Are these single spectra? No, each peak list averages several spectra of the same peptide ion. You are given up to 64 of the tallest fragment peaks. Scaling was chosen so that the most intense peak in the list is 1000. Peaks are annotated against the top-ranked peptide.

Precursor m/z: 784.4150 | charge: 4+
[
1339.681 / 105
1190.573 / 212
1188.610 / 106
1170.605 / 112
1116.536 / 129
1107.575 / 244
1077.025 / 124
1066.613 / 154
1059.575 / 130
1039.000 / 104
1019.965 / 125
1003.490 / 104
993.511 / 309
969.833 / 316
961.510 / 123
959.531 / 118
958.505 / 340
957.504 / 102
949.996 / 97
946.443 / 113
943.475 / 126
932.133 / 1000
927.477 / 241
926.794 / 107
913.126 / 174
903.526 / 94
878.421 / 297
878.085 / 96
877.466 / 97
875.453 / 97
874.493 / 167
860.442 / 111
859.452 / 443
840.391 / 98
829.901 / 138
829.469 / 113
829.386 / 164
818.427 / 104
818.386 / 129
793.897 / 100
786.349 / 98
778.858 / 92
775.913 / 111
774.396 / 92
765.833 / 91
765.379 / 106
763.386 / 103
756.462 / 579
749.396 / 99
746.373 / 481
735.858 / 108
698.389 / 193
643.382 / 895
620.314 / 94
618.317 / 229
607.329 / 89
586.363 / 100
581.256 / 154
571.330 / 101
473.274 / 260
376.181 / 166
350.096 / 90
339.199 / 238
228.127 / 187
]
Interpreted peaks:
y_4 473.27
y_5 586.36
y_6 643.38
y_7 756.46
y_8 903.53
y_9 1066.61
y_12 1339.68
y_14^2 774.40
y_16^2 860.44
y_21^2 1107.58
y_26^3 913.13
y_27^3 932.13
y_28^3 969.83
y_29^3 993.51
b_3 228.13
b_13 1188.61
b_23^2 1116.54
y_14-H2O^2 765.38
b_13-H2O 1170.61
Sequences that fit:
1) GVAIGN[+0.9840]GLTHPVAQVATHADSAYFLGLLNAR, 0.95
PTMs: deamidation on N6; Theoretical neutral mass: 3133.6309 Da; Explained intensity: 43%; Bond coverage: 15 of 30

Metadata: Derived from Zea mays. These are CID spectra.